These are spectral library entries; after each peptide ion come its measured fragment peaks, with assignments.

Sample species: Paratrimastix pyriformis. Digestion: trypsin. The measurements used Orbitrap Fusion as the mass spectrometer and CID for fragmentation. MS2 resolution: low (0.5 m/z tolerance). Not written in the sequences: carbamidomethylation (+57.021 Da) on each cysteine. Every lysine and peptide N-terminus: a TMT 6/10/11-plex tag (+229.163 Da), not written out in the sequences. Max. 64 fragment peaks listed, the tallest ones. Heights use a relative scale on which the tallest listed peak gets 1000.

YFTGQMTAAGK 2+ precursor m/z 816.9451
- 230.21 (63)
- 365.30 (129) <a1>
- 376.30 (90) <y1>
- 392.19 (21)
- 393.24 (346) <b1>
- 433.33 (312) <y2>
- 504.33 (286) <y3>
- 505.21 (26) <y3 isotope>
- 512.24 (104) <a2>
- 540.25 (333) <b2>
- 575.32 (298) <y4>
- 576.27 (22) <y4 isotope>
- 597.28 (61)
- 613.29 (50) <a3>
- 641.28 (272) <b3>
- 654.34 (27)
- 658.45 (21) <y5-H2O>
- 676.41 (380) <y5>
- 677.43 (32) <y5 isotope>
- 698.41 (112) <b4>
- 715.37 (86)
- 737.97 (55)
- 739.76 (26)
- 786.00 (65)
- 793.99 (34)
- 794.95 (314)
- 796.51 (24)
- 798.55 (117) <a5>
- 799.58 (43)
- 807.90 (1000) <precursor-H2O++>
- 809.51 (33) <b5-NH3>
- 826.49 (263) <b5>
- 918.42 (40)
- 929.45 (46) <a6>
- 935.56 (107) <y7>
- 957.52 (290) <b6>
- 975.42 (21)
- 992.69 (457) <y8>
- 1014.54 (70)
- 1030.59 (30) <a7>
- 1040.62 (38) <b7-H2O>
- 1058.58 (234) <b7>
- 1075.73 (34) <y9-H2O>
- 1085.57 (28)
- 1093.81 (511) <y9>
- 1101.62 (25) <a8>
- 1111.64 (75) <b8-H2O>
- 1129.58 (237) <b8>
- 1130.56 (23) <b8 isotope>
- 1200.73 (250) <b9>
- 1201.65 (33) <b9 isotope>
- 1222.87 (26)
- 1240.91 (549) <y10>
- 1257.80 (89) <b10>
- 1275.82 (60)
- 1403.88 (192)
- 1457.79 (46)
- 1458.71 (21)
- 1460.92 (43)
- 1474.92 (406)
- 1475.92 (327)
- 1476.91 (31)
- 1477.85 (153)
- 1478.94 (363)
ID confidence: confident, 99%

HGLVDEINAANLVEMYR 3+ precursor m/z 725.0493
- 338.25 (88) <y2>
- 376.19 (50)
- 440.80 (346) <b6++>
- 469.20 (182) <y3>
- 483.32 (67)
- 497.39 (247) <b7++>
- 537.23 (29)
- 554.26 (475) <b8++>
- 575.91 (28)
- 580.91 (72)
- 589.96 (1000) <b9++>
- 598.25 (499) <y4>
- 602.83 (28)
- 616.79 (131) <b10-H2O++ or b10-NH3++>
- 625.34 (385) <b10++>
- 626.34 (32)
- 636.36 (72) <b4>
- 647.36 (33) <y11++>
- 661.23 (63)
- 668.42 (37)
- 673.79 (104) <b11-H2O++ or b11-NH3++>
- 674.63 (27)
- 679.39 (30) <y5-H2O>
- 682.44 (472) <b11++>
- 697.45 (486) <y5>
- 701.04 (40)
- 709.07 (42)
- 713.68 (179)
- 716.07 (30)
- 730.20 (34)
- 738.97 (656) <b12++>
- 740.24 (27)
- 742.66 (33)
- 751.52 (66) <b5>
- 765.86 (29)
- 774.36 (49)
- 779.98 (93)
- 788.57 (551) <b13++>
- 792.37 (34) <y6-H2O>
- 810.47 (140) <y6>
- 811.53 (39) <y6 isotope>
- 817.47 (43)
- 838.99 (225)
- 844.43 (39)
- 853.02 (379) <b14++>
- 854.14 (37)
- 867.20 (69)
- 880.46 (138) <b6>
- 907.44 (34)
- 918.54 (256) <b15++>
- 924.61 (439) <y7>
- 929.44 (37)
- 978.38 (43)
- 986.17 (35)
- 993.69 (153) <b7>
- 995.76 (392) <y8>
- 1000.11 (391) <b16++>
- 1001.42 (27)
- 1066.50 (103) <y9>
- 1067.42 (33) <y9 isotope>
- 1163.65 (41)
- 1178.73 (29) <b9>
- 1180.66 (174) <y10>
- 1181.82 (53) <y10 isotope>
ID confidence: confident, 99%

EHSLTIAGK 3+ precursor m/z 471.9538
- 187.21 (26)
- 214.23 (43)
- 215.19 (29)
- 242.26 (21)
- 248.60 (10)
- 283.20 (14)
- 292.35 (29) <b3++>
- 309.34 (49) <y4++>
- 325.82 (14)
- 334.93 (28)
- 339.81 (53) <b4-H2O++>
- 348.86 (119) <b4++>
- 356.25 (10)
- 359.76 (64) <y5++>
- 376.39 (77) <y1>
- 377.36 (36)
- 389.67 (15)
- 390.38 (535) <b5-H2O++>
- 398.58 (15)
- 399.36 (412) <b5++>
- 419.91 (17)
- 433.26 (1000) <y2>
- 434.35 (94) <y2 isotope>
- 437.93 (13)
- 441.88 (193)
- 445.96 (17)
- 446.88 (766) <b6-H2O++>
- 448.22 (12)
- 450.76 (30) <y7-H2O++>
- 455.84 (406) <b6++>
- 457.21 (12)
- 460.09 (43)
- 463.24 (38)
- 465.93 (138) <precursor-H2O+++>
- 477.37 (16)
- 482.40 (94) <b7-H2O++>
- 488.59 (18)
- 490.49 (14)
- 491.42 (851) <b7++>
- 492.57 (19)
- 496.25 (35) <b2>
- 503.26 (26)
- 504.31 (677) <y3>
- 505.32 (99) <y3 isotope>
- 510.82 (11)
- 519.87 (85) <b8++>
- 565.27 (14)
- 583.27 (29) <b3>
- 587.27 (11)
- 617.41 (125) <y4>
- 618.45 (15) <y4 isotope>
- 696.59 (96)
- 701.34 (102) <y5-NH3>
- 702.40 (20) <y5-NH3 isotope>
- 718.45 (73) <y5>
- 733.36 (11)
- 779.72 (38)
- 797.43 (53) <b5>
ID confidence: confident, 99%